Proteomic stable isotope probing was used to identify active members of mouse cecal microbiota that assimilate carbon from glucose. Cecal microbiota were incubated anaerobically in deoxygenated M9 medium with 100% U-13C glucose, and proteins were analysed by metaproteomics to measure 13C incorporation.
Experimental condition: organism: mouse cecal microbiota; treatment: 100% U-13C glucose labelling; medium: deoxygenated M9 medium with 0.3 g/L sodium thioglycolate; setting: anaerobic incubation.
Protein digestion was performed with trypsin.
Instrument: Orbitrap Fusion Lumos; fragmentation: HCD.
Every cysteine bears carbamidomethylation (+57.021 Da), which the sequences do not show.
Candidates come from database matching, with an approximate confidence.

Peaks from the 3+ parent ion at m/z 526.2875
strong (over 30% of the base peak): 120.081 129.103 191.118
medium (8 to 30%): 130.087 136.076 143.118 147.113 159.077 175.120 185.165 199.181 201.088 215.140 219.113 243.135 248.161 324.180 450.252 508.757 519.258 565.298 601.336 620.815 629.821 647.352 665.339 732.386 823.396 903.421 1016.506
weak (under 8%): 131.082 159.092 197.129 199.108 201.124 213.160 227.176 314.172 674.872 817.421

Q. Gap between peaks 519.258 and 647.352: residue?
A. Measured gap 128.094 versus residue mass 128.095: a match to lysine (K).

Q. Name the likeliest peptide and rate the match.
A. IDDRLGFLKGWEK - 99%

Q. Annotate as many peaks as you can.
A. 147.11 is y1 | 519.26 is y4 | 647.35 is y5 | 324.18 is y5++ | 674.87 is y11++ | 450.25 is y11+++ | 732.39 is y12++ | 817.42 is b7 | 129.10 is y1-H2O | 130.09 is y1-NH3 | 201.12 is a2 | 120.08 is Imm-F | 159.09 is Imm-W